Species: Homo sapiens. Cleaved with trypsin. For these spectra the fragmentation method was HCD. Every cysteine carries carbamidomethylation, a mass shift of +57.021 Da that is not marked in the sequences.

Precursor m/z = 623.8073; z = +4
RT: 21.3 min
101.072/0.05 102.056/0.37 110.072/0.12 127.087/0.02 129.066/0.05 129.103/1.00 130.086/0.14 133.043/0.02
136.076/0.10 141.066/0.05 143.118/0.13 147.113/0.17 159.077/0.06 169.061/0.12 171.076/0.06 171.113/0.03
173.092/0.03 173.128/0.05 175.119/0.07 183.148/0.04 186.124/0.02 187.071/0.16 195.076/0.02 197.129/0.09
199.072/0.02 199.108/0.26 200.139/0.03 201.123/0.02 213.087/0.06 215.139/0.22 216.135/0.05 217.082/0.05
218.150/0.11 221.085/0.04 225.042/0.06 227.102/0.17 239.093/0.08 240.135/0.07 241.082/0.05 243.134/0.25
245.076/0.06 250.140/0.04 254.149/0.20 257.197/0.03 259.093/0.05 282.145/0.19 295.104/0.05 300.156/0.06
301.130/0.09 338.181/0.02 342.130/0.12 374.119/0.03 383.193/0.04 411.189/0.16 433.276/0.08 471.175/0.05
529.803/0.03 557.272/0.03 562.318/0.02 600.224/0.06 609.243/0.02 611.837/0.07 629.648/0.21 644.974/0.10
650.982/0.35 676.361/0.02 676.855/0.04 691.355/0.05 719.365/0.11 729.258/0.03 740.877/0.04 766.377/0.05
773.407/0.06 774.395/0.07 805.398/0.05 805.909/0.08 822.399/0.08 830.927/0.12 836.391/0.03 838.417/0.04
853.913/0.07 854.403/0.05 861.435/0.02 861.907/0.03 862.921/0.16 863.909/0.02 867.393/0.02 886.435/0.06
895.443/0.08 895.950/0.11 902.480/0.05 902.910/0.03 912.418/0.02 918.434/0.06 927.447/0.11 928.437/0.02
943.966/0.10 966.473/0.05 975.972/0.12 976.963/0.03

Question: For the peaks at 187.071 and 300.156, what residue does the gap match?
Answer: The separation is 113.085, consistent with leucine or isoleucine (L/I) at residue mass 113.084.

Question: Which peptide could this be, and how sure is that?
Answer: EGLELPEDEEEKKKM[Oxidation]EESKAK
Match confidence: 0.99

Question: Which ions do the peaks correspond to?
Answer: a1 (102.056); y1-H2O (129.103); y1-NH3 (130.086); y1 (147.113); a2 (159.077); b2-H2O (169.061); b2 (187.071); y2-H2O (200.139); y2-NH3 (201.123); y2 (218.150); b3-H2O (282.145); b3 (300.156); internal PED (342.130); internal EDE (374.119); b4-H2O (411.189); y4 (433.276); y5 (562.318); y10++ (611.837); y16+++ (650.982); y11++ (676.361); y6 (691.355); internal PEDEEE (729.258); y12++ (740.877); y13-CH4SO++ (773.407); y7-CH4SO (774.395); y13++ (805.398); y14-CH4SO++ (830.927); y14-H2O++ (853.913); y14-NH3++ (854.403); y14++ (862.921); y15-CH4SO++ (895.443); y15-CH4SO++ isotope (895.950); y15-H2O++ (918.434); y15++ (927.447); y16-CH4SO++ (943.966); y8 (966.473); y16++ (975.972)

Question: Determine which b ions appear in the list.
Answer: b2 and b3.

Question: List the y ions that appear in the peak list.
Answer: y1, y2, y4, y5, y6, y8, y10, y11, y12, y13, y14, y15 and y16.